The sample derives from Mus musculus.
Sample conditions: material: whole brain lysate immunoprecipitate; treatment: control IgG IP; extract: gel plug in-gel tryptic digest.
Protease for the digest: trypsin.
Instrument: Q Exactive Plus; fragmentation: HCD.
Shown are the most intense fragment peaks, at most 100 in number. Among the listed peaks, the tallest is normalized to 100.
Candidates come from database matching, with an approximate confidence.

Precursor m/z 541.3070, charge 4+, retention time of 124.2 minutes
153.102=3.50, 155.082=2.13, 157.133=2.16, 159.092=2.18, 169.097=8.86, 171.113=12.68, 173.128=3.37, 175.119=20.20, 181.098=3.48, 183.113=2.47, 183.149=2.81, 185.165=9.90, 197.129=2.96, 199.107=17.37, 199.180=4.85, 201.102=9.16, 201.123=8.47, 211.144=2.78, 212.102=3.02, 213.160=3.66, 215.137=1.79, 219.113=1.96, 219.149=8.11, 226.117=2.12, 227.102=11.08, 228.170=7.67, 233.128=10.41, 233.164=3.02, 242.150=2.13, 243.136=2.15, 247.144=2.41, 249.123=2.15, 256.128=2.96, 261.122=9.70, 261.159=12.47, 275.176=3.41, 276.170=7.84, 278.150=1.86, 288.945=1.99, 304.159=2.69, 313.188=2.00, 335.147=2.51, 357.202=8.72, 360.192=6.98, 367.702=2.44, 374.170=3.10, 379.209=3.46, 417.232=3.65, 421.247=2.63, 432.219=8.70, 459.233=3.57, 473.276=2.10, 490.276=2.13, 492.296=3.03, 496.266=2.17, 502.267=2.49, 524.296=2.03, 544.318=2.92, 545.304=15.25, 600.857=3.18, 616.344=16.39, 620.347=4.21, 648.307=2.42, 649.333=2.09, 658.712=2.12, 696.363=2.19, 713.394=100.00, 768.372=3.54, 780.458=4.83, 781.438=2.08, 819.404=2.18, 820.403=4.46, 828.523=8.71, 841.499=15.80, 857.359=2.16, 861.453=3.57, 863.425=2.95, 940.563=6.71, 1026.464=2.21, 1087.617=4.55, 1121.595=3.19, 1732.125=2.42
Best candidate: TPEFKPYVIFVKPAIQER
Estimated confidence: 0.99
Molecular formula: C104H160N24O26
Calculated mass: 2161.1936 Da
Precursor mass error: +2.5 ppm
Intensity explained: 73%
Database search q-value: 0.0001
From protein: MAGUK p55 subfamily member 3 (Mpp3, O88910)
Species: Mus musculus
Precursor neutral mass: 2161.199 Da
What each peak is: {"y(6)": 713.394, "y(1)": 175.119, "b(2)": 199.107, "y(5)": 616.344, "y(7)": 841.499, "y(4)": 545.304, "a(2)": 171.113, "int(IF)": 261.159, "int(PE)": 227.102, "int(PY-CO)": 233.128, "int(VI-CO)": 185.165, "int(PY)": 261.122, "int(PA)": 169.097, "y(6)^2": 357.202, "y(3)": 432.219, "int(FV-CO)": 219.149, "int(FK)": 276.170, "int(VK)": 228.170, "int(PYV)": 360.192, "y(8)": 940.563, "y(13)^2": 780.458, "y(9)": 1087.617, "b(16)^3": 620.347, "int(VI)": 213.160, "b(2)-H2O": 181.098, "y(10)^2": 600.857, "int(PEF)": 374.170, "int(IF-CO)": 233.164, "b(7)": 863.425, "y(9)^2": 544.318, "y(2)": 304.159, "y(7)^2": 421.247, "int(PEFK)": 502.267, "int(FV)": 247.144, "y(6)-NH3": 696.363, "int(IQ)": 242.150, "int(PYVI)": 473.276, "int(AIQ)": 313.188}